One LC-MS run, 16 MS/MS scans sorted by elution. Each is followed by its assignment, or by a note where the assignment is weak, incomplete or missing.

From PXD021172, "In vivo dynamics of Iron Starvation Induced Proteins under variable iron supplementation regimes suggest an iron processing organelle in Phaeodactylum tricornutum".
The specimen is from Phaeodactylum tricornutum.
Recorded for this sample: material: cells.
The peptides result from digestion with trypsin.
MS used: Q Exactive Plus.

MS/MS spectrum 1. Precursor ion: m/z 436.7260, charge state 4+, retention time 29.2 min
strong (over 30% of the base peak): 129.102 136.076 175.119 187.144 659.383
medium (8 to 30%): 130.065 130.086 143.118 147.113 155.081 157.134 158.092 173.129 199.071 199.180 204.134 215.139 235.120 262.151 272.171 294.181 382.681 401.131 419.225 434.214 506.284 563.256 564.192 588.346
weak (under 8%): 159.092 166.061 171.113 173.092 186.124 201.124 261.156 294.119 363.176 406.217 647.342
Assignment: PHAGAEALKGEGNAFFK
Confidence in the match: probable
Explained intensity: 24%; Cleavages seen: 6 of 16; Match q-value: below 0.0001; Protein: Uncharacterized protein (PTTT1_LOCUS17549, A0A8J9X3T6); Protein positions: 2-18; Measured neutral mass: 1742.875 Da; Residues whose order the peaks leave open: P1-H2, A3-G4, A7-F15
Fragment ions: y_1-H2O = 129.10, b_2 = 235.12, y_1 = 147.11, y_1-NH3 = 130.09, y_2 = 294.18, b_6 = 563.26, b_5 = 434.21, b_4 = 363.18, a_5 = 406.22

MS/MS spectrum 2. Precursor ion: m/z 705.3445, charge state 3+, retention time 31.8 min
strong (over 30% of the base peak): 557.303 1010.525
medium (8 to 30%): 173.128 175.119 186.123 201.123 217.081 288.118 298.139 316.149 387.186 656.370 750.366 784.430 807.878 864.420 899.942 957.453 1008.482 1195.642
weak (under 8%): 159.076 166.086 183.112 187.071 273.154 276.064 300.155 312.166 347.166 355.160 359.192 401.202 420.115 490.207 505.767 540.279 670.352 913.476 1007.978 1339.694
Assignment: VTDAIDC[+57.0215]GSGKPEQVPLGDR
Confidence in the match: confident
Explained intensity: 97%; Cleavages seen: 15 of 19; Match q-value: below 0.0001; Protein: Cation-transporting P-type ATPase N-terminal domain-containing protein (PHATRDRAFT_23629, B7GCD8); Protein positions: 207-226; Measured neutral mass: 2113.012 Da; Residues whose order the peaks leave open: G8-S9, G10-K11, P16-L17, G18-D19
Fragment ions: y_9 = 1010.53, y_5 = 557.30, y_15++ = 807.88, a_2 = 173.13, y_14++ = 750.37, y_1 = 175.12, int. TDA = 288.12, b_3 = 316.15, b_2 = 201.12, b_4 = 387.19, y_18++ = 957.45, b_3-H2O = 298.14, y_16++ = 864.42, int. GK = 186.12, y_6 = 656.37, y_7 = 784.43, int. TD = 217.08, y_17++ = 899.94, y_19++ 13C = 1008.48, y_11 = 1195.64, b_2-H2O = 183.11, y_13++ = 670.35, y_13 = 1339.69, y_19++ = 1007.98, int. PEQ = 355.16, y_5-NH3 = 540.28, a_4 = 359.19, int. DAI = 300.16, int. DC[+57.0215] = 276.06, y_3 = 347.17, int. DA = 187.07, y_8 = 913.48, int. TDAI = 401.20, int. DA-CO = 159.08, int. DC[+57.0215]GS = 420.12, int. SGK = 273.15, y_9++ = 505.77

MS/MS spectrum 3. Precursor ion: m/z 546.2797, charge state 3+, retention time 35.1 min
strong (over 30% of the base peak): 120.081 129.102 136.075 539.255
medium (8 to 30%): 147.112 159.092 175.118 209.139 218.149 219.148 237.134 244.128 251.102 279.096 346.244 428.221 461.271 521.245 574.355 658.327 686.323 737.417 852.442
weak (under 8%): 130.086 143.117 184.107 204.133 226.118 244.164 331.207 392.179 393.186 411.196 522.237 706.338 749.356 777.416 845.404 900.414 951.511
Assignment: HVSSQFVDYLDKAK
Confidence in the match: probable
Explained intensity: 81%; Cleavages seen: 11 of 13; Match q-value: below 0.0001; Protein: ABC transporter domain-containing protein (PHATRDRAFT_27838, B7G0T6); Protein positions: 366-379; Measured neutral mass: 1635.817 Da; Residues whose order the peaks leave open: H1-V2
Fragment ions: immonium F = 120.08, y_1-H2O = 129.10, b_5 = 539.26, immonium Y = 136.08, b_6 = 686.32, y_7 = 852.44, b_2 = 237.13, a_2 = 209.14, b_5-H2O = 521.25, y_4 = 461.27, y_5 = 574.36, int. DY-CO = 251.10, y_3 = 346.24, y_6 = 737.42, int. DY = 279.10, int. DK = 244.13, y_1 = 147.11, a_6 = 658.33, y_2 = 218.15, y_1-NH3 = 130.09, y_8 = 951.51, b_4 = 411.20, b_4-H2O = 393.19, b_8 = 900.41, int. DYL = 392.18

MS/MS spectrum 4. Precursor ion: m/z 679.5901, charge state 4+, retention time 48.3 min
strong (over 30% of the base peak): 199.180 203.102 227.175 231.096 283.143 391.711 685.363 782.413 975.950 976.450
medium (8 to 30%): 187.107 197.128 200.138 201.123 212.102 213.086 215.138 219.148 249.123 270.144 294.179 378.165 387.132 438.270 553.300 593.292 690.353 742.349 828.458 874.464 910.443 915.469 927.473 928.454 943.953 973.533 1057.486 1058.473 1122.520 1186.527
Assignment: AKAESEHGVQFFTSVSDLPPVQEGR
Confidence in the match: possible
Measured neutral mass: 2714.331 Da
Fragment ions: y_7 = 782.41, y_6 = 685.36, y_7++ = 391.71, b_2 = 200.14

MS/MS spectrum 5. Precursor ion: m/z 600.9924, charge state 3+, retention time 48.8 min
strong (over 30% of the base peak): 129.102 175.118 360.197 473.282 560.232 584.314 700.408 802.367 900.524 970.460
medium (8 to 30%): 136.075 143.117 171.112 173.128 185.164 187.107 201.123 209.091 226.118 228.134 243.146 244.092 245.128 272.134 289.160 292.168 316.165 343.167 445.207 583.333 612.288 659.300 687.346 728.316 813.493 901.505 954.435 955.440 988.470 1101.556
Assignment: NKPFAEDVSLVQLANR
Confidence in the match: confident
Explained intensity: 76%; Cleavages seen: 10 of 15; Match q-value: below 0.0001; Protein: ATP-dependent zinc metalloprotease FtsH (ftsH, A0A6B9XNC3); Protein positions: 365-380; Measured neutral mass: 1799.955 Da; Residues whose order the peaks leave open: N1-K2, P3-E6, V11-Q12
Fragment ions: y_6 = 700.41, y_4 = 473.28, y_3 = 360.20, y_8 = 900.52, int. PFAED = 560.23, y_1 = 175.12, b_7 = 802.37, y_5-NH3 = 584.31, b_9-H2O = 970.46, y_7 = 813.49, b_9 = 988.47, int. VQ = 228.13, b_2-NH3 = 226.12, y_2 = 289.16, int. PFAE = 445.21, int. SL-CO = 173.13, int. SL = 201.12, b_2 = 243.15, b_10 = 1101.56, int. VS = 187.11, y_2-NH3 = 272.13, int. PFAEDV = 659.30, int. PFA = 316.17, int. PF = 245.13, b_6 = 687.35, y_3-NH3 = 343.17

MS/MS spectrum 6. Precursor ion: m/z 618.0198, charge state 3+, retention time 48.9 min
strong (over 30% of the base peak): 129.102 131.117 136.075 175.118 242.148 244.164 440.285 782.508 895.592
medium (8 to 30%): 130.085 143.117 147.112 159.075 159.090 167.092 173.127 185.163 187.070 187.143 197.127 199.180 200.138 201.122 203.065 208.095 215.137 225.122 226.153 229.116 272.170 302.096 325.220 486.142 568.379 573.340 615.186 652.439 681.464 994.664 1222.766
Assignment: IQSDGEDLVLTLKPVPK
Confidence in the match: confident
Explained intensity: 52%; Cleavages seen: 10 of 16; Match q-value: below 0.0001; Protein: DNA/pantothenate metabolism flavoprotein C-terminal domain-containing protein (PHATRDRAFT_10005, B7FSH7); Protein positions: 137-153; Measured neutral mass: 1851.038 Da; Residues whose order the peaks leave open: I1-Q2, S3-E6, D7-L8, P14-V15
Fragment ions: y_1-H2O = 129.10, y_2 = 244.16, y_8 = 895.59, y_4 = 440.29, b_2 = 242.15, y_7 = 782.51, y_1 = 147.11, b_2-NH3 = 225.12, y_9 = 994.66, y_1-NH3 = 130.09, y_5 = 568.38, int. DGE = 302.10, y_2-H2O = 226.15, y_6 = 681.46, y_3-H2O = 325.22, y_11 = 1222.77

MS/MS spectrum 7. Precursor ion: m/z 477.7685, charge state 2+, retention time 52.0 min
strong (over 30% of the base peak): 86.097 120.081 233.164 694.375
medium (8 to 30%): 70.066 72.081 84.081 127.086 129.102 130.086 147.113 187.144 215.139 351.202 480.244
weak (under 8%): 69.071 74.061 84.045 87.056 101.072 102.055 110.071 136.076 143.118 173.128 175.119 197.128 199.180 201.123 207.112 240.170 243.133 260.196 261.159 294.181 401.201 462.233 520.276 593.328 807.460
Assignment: FITIEGFK
Confidence in the match: confident
Explained intensity: 81%; Cleavages seen: 7 of 7; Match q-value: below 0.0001; Protein: Uncharacterized protein (PTTT1_LOCUS47771, A0A8J9SEC5); Protein positions: 148-155; Measured neutral mass: 953.522 Da; Residues whose order the peaks leave open: none
Fragment ions: immonium F = 120.08, immonium L/I = 86.10, a_2 = 233.16, y_6 = 694.38, y_1 = 147.11, y_3 = 351.20, y_1-H2O = 129.10, int. IT-CO = 187.14, y_4 = 480.24, int. IT = 215.14, immonium K-NH3 = 84.08, y_1-NH3 = 130.09, y_4-H2O = 462.23, b_2 = 261.16, y_2 = 294.18, y_5 = 593.33, immonium T = 74.06, immonium E-H2O = 84.05, int. TIEG = 401.20, y_7 = 807.46, immonium E = 102.06, int. IE = 243.13, int. IT-H2O = 197.13

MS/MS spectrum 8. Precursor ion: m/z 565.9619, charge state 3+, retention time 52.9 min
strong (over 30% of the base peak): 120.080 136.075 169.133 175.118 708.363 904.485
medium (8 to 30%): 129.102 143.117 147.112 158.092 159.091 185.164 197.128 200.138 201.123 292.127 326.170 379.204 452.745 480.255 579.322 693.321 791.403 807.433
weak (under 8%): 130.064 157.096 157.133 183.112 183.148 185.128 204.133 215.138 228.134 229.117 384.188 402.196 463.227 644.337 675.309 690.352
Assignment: VGGSTYQVPVEVTGFR
Confidence in the match: confident
Explained intensity: 86%; Cleavages seen: 10 of 15; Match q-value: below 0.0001; Protein: Small ribosomal subunit protein uS7c (rps7, A0T0K5); Protein positions: 80-95; Measured neutral mass: 1694.864 Da; Residues whose order the peaks leave open: V1-G2, G3-T5, Y6-Q7, G14-F15
Fragment ions: y_8 = 904.49, y_6 = 708.36, immonium Y = 136.08, int. VP-CO = 169.13, immonium F = 120.08, y_1 = 175.12, y_5 = 579.32, a_2 = 129.10, y_4 = 480.26, int. VP = 197.13, y_7 = 807.43, int. PVE = 326.17, int. QV-CO = 200.14, y_3 = 379.20, int. VT = 201.12, int. YQ = 292.13, b_7 = 693.32, y_8++ = 452.75, y_1-NH3 = 158.09, b_7-H2O = 675.31, int. QV = 228.13, b_5-H2O = 384.19, int. VT-H2O = 183.11, y_6-H2O = 690.35, y_4-NH3 = 463.23, b_5 = 402.20, int. VE = 229.12, b_2 = 157.10

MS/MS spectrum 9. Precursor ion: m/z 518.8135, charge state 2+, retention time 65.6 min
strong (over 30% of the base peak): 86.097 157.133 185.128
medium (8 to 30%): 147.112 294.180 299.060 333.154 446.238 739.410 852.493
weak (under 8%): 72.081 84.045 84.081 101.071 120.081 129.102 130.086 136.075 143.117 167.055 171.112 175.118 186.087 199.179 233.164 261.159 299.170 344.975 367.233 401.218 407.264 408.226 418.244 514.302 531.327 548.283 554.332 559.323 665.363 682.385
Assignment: ALLGQFLFK
Confidence in the match: confident
Explained intensity: 88%; Cleavages seen: 7 of 8; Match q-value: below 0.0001; Protein: ABC transporter domain-containing protein (PHATRDRAFT_50537, B7GEF1); Protein positions: 712-720; Measured neutral mass: 1035.612 Da; Residues whose order the peaks leave open: A1-L2
Fragment ions: immonium L/I = 86.10, a_2 = 157.13, b_2 = 185.13, y_6 = 739.41, y_7 = 852.49, int. GQF = 333.15, y_2 = 294.18, y_1 = 147.11, int. LGQF = 446.24, int. LGQ = 299.17, int. GQ = 186.09, y_3 = 407.26, immonium F = 120.08, y_4 = 554.33, y_1-H2O = 129.10, immonium Q = 101.07, int. FL = 261.16, immonium K-NH3 = 84.08, y_1-NH3 = 130.09, int. FL-CO = 233.16, int. LG = 171.11, immonium Q-NH3 = 84.05, y_5-NH3 = 665.36, int. FLF = 408.23, y_5 = 682.39, int. LG-CO = 143.12

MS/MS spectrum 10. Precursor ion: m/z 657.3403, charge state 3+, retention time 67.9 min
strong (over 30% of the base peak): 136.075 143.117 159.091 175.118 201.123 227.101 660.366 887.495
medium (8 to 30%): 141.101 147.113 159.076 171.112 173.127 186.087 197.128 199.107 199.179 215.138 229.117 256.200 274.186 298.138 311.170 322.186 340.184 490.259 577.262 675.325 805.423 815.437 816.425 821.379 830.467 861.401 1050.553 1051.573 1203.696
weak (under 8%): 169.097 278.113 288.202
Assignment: QM[+15.9949]STLPFVYGGLGISEVR
Confidence in the match: confident
Explained intensity: 40%; Cleavages seen: 9 of 17; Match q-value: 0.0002; Protein: Uncharacterized protein (PTTT1_LOCUS2848, A0A8J9SDP8); Protein positions: 59-76; Measured neutral mass: 1968.999 Da; Residues whose order the peaks leave open: Q1-L5, P6-F7, G11-L12, G13-I14, S15-E16
Fragment ions: immonium Y = 136.08, y_1 = 175.12, y_9 = 887.50, y_6 = 660.37, y_10 = 1050.55, b_5 = 577.26, y_8 = 830.47, y_2 = 274.19, y_4 = 490.26, b_7 = 821.38, int. YGG = 278.11

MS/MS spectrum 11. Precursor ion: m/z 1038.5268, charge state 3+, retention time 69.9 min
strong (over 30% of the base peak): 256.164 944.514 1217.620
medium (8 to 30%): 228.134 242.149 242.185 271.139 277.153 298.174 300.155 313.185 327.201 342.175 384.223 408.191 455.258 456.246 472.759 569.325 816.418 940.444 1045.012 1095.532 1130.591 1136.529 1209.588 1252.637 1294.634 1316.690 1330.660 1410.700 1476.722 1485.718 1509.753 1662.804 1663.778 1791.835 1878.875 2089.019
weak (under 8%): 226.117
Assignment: AAIAQAGLEVTPLSEWC[+57.0215]VSWPSSEQLRK
Confidence in the match: confident
Explained intensity: 71%; Cleavages seen: 15 of 27; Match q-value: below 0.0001; Protein: CMP/dCMP-type deaminase domain-containing protein (PHATRDRAFT_46623, B7G1W7); Protein positions: 154-181; Measured neutral mass: 3112.559 Da; Residues whose order the peaks leave open: A1-I3, G7-L8, E9-V10, P12-L13, P21-K28
Fragment ions: y_8 = 944.51, y_10 = 1217.62, b_3 = 256.16, y_17 = 2089.02, y_17++ = 1045.01, y_18++ = 1095.53, y_9 = 1130.59, y_13 = 1662.80, y_12 = 1476.72, b_4 = 327.20, y_11 = 1316.69, y_20++ = 1209.59, int. IAQ = 313.19, y_22++ = 1294.63, y_15 = 1878.88, int. AQA = 271.14, b_5 = 455.26, int. VTP = 298.17, y_8++ = 472.76, int. GLE = 300.16, int. AIAQ = 384.22, y_14 = 1791.84, int. QL = 242.15

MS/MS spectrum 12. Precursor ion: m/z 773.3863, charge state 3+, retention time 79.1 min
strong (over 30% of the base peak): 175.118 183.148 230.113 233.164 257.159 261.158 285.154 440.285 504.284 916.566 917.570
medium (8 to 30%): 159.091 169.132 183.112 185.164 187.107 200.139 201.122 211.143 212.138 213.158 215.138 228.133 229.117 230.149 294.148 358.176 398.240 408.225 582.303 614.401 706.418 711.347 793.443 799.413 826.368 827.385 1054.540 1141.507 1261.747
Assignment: FIFFSAQNVEQFENIPLM[+15.9949]K
Confidence in the match: probable
Explained intensity: 36%; Cleavages seen: 5 of 18; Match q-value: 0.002; Protein: NmrA-like domain-containing protein (ycf39, A0A6B9XSA1); Protein positions: 105-123; Measured neutral mass: 2317.137 Da; Residues whose order the peaks leave open: F1-I2, F4-V9, E10-I15, P16-L17, M18-K19
Fragment ions: y_4 = 504.28, a_2 = 233.16, y_4-CH4SO = 440.29, b_2 = 261.16, y_2 = 294.15, b_9 = 1054.54, int. PLM[+15.9949] = 358.18, b_3 = 408.23, y_2-CH4SO = 230.15

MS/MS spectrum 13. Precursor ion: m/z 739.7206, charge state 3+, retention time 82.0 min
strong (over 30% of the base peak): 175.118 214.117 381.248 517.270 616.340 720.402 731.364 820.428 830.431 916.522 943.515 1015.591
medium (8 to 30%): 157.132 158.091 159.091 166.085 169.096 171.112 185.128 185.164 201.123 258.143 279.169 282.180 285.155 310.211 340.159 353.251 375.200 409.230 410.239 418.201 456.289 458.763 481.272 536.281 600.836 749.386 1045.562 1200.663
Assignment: GILGGEFVDGDTILVDVVNER
Confidence in the match: probable
Explained intensity: 30%; Cleavages seen: 8 of 20; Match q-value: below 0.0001; Protein: Clp R domain-containing protein (PHATR_25856, B5Y5I5); Protein positions: 948-968; Measured neutral mass: 2216.140 Da; Residues whose order the peaks leave open: G1-I2, L3-I13, N19-E20
Fragment ions: y_6 = 731.36, y_7 = 830.43, y_8 = 943.52, y_1 = 175.12, y_5 = 616.34, y_4 = 517.27, y_1-NH3 = 158.09, b_2 = 171.11, y_3 = 418.20

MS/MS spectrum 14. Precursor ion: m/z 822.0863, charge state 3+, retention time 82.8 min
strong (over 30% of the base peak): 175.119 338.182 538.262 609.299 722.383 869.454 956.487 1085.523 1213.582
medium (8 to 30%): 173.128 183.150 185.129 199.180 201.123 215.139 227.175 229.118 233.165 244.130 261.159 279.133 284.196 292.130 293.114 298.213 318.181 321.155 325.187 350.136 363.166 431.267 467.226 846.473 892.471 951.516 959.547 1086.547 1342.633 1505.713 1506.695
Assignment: LKEIYQAIYEGAESFLAAEYR
Confidence in the match: confident
Explained intensity: 66%; Cleavages seen: 13 of 20; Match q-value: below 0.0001; Protein: H(+)-exporting diphosphatase (PHATR_21183, B5Y460); Protein positions: 62-82; Measured neutral mass: 2463.237 Da; Residues whose order the peaks leave open: L1-A7, G11-A12
Fragment ions: y_5 = 609.30, y_6 = 722.38, y_2 = 338.18, y_8 = 956.49, y_4 = 538.26, y_1 = 175.12, y_7 = 869.45, y_9 = 1085.52, y_11 = 1213.58, b_7 = 846.47, int. YQ = 292.13, int. FL-CO = 233.17, int. YE = 293.11, b_8 = 959.55, int. FL = 261.16, int. YQA = 363.17, int. AI = 185.13, int. YEG = 350.14, y_3 = 467.23, y_12 = 1342.63, y_2-NH3 = 321.16

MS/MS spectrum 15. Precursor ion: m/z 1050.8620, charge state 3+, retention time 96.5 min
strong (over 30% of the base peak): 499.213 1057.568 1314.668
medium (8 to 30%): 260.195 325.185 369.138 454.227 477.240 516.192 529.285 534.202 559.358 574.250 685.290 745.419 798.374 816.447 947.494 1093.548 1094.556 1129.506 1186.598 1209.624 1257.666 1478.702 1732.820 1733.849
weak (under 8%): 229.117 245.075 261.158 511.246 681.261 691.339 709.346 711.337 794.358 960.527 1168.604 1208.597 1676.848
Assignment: LDESFLFLPNLEGPTYGAEPGSAADWILK
Confidence in the match: probable
Explained intensity: 70%; Cleavages seen: 12 of 28; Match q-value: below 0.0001; Protein: Membrane insertase YidC/Oxa/ALB C-terminal domain-containing protein (PTTT1_LOCUS26749, A0A8J9X7K6); Protein positions: 220-248; Measured neutral mass: 3149.564 Da; Residues whose order the peaks leave open: L1-D2, E3-L8, P9-E12, G13-Y16, G21-S22, A24-D25, W26-I27, L28-K29
Fragment ions: y_10 = 1057.57, y_13 = 1314.67, int. PGSAAD = 499.21, int. PNLE = 454.23, y_6 = 745.42, y_4 = 559.36, int. LPN = 325.19, y_2 = 260.20, y_7 = 816.45, y_10++ = 529.29, b_8-H2O = 947.49, y_21++ = 1093.55, b_5-H2O = 574.25, y_11 = 1186.60, y_17 = 1732.82, y_12 = 1257.67, int. FL = 261.16, y_9 = 960.53, y_11-H2O = 1168.60, int. DE = 245.08, b_2 = 229.12, int. PNLEG = 511.25

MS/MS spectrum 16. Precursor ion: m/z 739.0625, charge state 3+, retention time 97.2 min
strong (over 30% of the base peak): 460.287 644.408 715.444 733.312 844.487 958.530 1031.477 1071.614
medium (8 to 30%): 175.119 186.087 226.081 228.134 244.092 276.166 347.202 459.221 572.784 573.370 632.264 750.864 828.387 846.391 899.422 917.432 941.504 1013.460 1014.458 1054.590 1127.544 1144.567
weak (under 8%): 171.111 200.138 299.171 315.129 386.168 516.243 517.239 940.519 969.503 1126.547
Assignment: TPGFSGADLANLLNEAAILATR
Confidence in the match: confident
Explained intensity: 91%; Cleavages seen: 14 of 21; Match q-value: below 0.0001; Protein: ATP-dependent zinc metalloprotease FtsH (ftsH, A0A6B9XNC3); Protein positions: 381-402; Measured neutral mass: 2214.166 Da; Residues whose order the peaks leave open: T1-D8
Fragment ions: y_9 = 958.53, y_7 = 715.44, b_11 = 1031.48, y_6 = 644.41, b_8 = 733.31, y_10 = 1071.61, y_8 = 844.49, y_4 = 460.29, y_5 = 573.37, y_3 = 347.20, b_9 = 846.39, b_10 = 917.43, y_1 = 175.12, b_12 = 1144.57, b_11-NH3 = 1014.46, y_9-NH3 = 941.50, b_11-H2O = 1013.46, int. NE = 244.09, b_10-H2O = 899.42, a_3 = 228.13, y_10-NH3 = 1054.59, y_2 = 276.17, int. NE-H2O = 226.08, int. AN = 186.09, b_12-NH3 = 1127.54, b_9-H2O = 828.39, a_2 = 171.11, int. NEA = 315.13, int. PGFSGA = 517.24, int. NEAA = 386.17, int. LAN = 299.17, y_9-H2O = 940.52, b_12-H2O = 1126.55